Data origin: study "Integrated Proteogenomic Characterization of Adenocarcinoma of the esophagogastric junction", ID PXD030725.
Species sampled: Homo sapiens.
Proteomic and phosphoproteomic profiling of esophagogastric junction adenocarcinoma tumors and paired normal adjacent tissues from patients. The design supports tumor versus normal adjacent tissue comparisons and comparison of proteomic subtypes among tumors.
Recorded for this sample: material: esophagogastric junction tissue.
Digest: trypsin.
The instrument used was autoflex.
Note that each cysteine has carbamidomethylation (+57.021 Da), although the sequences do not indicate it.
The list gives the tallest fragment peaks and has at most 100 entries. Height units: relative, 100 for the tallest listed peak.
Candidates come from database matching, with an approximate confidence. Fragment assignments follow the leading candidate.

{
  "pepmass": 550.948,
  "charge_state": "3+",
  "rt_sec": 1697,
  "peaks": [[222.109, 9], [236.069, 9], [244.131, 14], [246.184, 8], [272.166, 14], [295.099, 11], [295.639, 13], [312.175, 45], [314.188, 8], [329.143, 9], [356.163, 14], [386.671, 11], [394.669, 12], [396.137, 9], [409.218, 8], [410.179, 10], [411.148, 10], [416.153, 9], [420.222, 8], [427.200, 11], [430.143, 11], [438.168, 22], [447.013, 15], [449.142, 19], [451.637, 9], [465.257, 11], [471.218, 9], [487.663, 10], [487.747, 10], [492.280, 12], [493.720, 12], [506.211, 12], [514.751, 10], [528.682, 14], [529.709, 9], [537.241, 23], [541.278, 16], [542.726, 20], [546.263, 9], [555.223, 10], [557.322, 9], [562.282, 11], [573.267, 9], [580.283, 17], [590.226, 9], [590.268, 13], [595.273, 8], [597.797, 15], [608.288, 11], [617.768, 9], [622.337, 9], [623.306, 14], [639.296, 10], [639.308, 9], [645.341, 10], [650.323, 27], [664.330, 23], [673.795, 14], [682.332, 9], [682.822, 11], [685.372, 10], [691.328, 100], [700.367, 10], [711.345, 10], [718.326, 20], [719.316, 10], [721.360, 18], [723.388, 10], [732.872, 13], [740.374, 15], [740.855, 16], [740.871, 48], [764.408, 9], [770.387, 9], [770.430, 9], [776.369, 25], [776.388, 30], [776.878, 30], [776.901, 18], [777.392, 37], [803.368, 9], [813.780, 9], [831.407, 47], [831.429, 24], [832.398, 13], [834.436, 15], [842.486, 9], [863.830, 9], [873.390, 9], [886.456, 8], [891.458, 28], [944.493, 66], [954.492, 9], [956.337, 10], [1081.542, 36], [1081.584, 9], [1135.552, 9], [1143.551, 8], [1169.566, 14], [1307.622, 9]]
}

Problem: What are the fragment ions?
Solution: y2 +HR (312.175), y3 +N[Deamidated] (427.200), y4 +Y (590.268), y4++ (295.639), y5 +Q (718.326), y6 +L (831.407), y7 +L (944.493), y8 +H (1081.542), y8++ (541.278), y11++ +NDA (691.328), y12++ +V (740.871), y13++ +A (776.388), y3-NH3 (410.179), y9-NH3 (1135.552), y11-H2O++ (682.332), y11-NH3++ (682.822), int VND (329.143), int YN[Deamidated]H (416.153)

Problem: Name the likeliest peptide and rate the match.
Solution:
- VAVNDAHLLQYN[Deamidated]HR: 0.99

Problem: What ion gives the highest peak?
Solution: You are looking at y11++ at m/z 691.328, which corresponds to the last 11 residues (NDAHLLQYNHR), charge 2+.

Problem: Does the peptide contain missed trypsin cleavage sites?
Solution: No missed cleavages.

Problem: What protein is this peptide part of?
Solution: Galectin-3 (LGALS3, P17931), residues 211 to 224.